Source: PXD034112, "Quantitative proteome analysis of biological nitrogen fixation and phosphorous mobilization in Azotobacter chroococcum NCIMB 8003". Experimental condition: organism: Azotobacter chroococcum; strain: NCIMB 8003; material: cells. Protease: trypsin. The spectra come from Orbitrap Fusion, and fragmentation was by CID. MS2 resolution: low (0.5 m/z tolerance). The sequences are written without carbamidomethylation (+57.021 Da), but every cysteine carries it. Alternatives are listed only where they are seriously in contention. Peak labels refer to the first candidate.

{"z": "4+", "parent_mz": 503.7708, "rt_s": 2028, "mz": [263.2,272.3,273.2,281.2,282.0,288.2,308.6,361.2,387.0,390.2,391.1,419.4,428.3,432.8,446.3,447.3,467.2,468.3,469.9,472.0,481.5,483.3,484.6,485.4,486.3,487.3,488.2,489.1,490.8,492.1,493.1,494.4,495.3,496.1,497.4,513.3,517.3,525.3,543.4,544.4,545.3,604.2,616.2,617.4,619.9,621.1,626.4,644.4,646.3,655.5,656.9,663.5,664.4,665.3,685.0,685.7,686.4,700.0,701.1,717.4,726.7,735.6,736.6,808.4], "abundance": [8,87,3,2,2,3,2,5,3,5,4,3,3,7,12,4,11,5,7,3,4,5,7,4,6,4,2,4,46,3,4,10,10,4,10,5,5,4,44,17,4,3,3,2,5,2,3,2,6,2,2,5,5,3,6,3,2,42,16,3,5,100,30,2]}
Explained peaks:
  288.2 y2
  446.3 y4
  543.4 y5
  272.3 y5(2+)
  644.4 b5
  494.4 b9(2+)
  700.0 b13(2+)
  467.2 b13(3+)
  735.6 b14(2+)
  490.8 b14(3+)
  495.3 b4-H2O
  447.3 y4 M+1
  496.1 b4-H2O M+1
  544.4 y5 M+1
Proposed peptide: NRELMGATNPKDAAPGTIR (prob. 99%)
Mods: none | Chemical formula: C83H142N28O28S | Calculated monoisotopic mass: 2011.0269 Da | Error: +13.5 ppm | Matched intensity: 62% | Bond coverage: 6 of 18 | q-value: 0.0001